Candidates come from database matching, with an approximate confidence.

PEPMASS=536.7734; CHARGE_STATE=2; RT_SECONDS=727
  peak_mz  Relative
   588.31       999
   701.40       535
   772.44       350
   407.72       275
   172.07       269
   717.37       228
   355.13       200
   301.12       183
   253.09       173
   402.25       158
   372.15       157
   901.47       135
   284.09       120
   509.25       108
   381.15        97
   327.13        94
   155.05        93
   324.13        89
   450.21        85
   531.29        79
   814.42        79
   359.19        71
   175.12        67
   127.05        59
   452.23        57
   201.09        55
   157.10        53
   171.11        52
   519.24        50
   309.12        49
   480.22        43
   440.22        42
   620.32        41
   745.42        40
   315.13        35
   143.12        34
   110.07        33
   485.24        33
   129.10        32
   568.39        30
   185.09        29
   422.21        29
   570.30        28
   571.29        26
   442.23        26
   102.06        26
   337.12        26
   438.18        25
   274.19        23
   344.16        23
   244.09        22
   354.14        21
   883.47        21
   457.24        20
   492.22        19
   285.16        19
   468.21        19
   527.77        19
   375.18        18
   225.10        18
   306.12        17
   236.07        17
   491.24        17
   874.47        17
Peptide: GNEAIGEGAVR - firm
PTMs: none; Chemical formula: C43H73N15O17; Calculated mass: 1071.5309 Da; Intensity explained: 64%; Backbone bonds with an ion: 8 of 10; Precursor neutral mass: 1071.532 Da
Peak identities:
| m/z | ion |
|---|---|
| 175.12 | y1 +R |
| 274.19 | y2 +V |
| 402.25 | y4 +GA |
| 531.29 | y5 +E |
| 588.31 | y6 +G |
| 701.40 | y7 +I |
| 772.44 | y8 +A |
| 901.47 | y9 +E |
| 172.07 | b2 +GN |
| 301.12 | b3 +E |
| 372.15 | b4 +A |
| 485.24 | b5 +I |
| 570.30 | y6-H2O |
| 571.29 | y6-NH3 |
| 883.47 | y9-H2O |
| 155.05 | b2-NH3 |
| 284.09 | b3-NH3 |
| 354.14 | b4-H2O |
| 355.13 | b4-NH3 |
| 468.21 | b5-NH3 |
| 344.16 | a4 |
| 457.24 | a5 |
| 527.77 | prec-H2O^2 |
| 143.12 | internal IG-CO |
| 171.11 | internal IG |
| 201.09 | internal EA |
| 244.09 | internal NE |
| 315.13 | internal NEA |
| 102.06 | Imm-E |

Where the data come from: The analysed material came from Desulfofundulus sp. TPOSR. The sample: strain: TPOSR (DSM 110707); genome: GCF_011393055.1; material: cells; time: mid-exponential phase. enzyme=trypsin. Spectra from Orbitrap Exploris 480, fragmentation method HCD.